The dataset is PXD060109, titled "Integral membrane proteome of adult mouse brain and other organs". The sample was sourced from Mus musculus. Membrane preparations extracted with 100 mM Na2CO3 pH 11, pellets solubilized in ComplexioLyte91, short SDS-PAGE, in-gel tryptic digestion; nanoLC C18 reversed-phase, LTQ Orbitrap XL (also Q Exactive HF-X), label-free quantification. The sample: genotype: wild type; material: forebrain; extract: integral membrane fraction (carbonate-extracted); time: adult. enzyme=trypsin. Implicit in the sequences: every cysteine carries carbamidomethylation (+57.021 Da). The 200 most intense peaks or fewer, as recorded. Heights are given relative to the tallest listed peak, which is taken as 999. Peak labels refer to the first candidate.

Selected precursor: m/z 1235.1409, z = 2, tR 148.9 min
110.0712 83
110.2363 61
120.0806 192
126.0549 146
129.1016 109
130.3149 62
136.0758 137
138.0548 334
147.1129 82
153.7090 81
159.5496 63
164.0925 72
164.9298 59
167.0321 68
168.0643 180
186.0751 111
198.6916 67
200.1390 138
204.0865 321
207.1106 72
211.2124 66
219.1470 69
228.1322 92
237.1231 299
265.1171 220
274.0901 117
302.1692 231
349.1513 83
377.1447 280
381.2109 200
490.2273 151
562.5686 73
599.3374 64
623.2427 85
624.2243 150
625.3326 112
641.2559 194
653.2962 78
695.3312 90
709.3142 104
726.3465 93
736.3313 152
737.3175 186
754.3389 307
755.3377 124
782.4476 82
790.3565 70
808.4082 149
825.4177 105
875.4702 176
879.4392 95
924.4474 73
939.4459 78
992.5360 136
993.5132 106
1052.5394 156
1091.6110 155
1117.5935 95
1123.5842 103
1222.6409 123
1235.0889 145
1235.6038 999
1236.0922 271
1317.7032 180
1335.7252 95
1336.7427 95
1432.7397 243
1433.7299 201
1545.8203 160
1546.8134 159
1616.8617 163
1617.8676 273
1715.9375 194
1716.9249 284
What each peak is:
mz,ion
147.1129,y1
381.2109,y3
625.3326,y5
875.4702,y7
1117.5935,y9
1317.7032,y11
1432.7397,y12
1545.8203,y13
1616.8617,y14
1715.9375,y15
265.1171,b2
641.2559,b5
754.3389,b6
924.4474,b8
129.1016,y1-H2O
200.1390,y2-H2O
623.2427,b5-H2O
624.2243,b5-NH3
736.3313,b6-H2O
737.3175,b6-NH3
237.1231,a2
726.3465,a6
377.1447,internal FDN
490.2273,internal FDNI
110.0712,imm H
120.0806,imm F
136.0758,imm Y
755.3377,b6 M+1
1546.8134,y13 M+1
1617.8676,y14 M+1
Call: TYFDNIVAIDSLLEHIMIYAK
Confidence: 0.99
Mods: none; Intensity explained: 45%; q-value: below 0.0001; Neutral mass: 2468.267 Da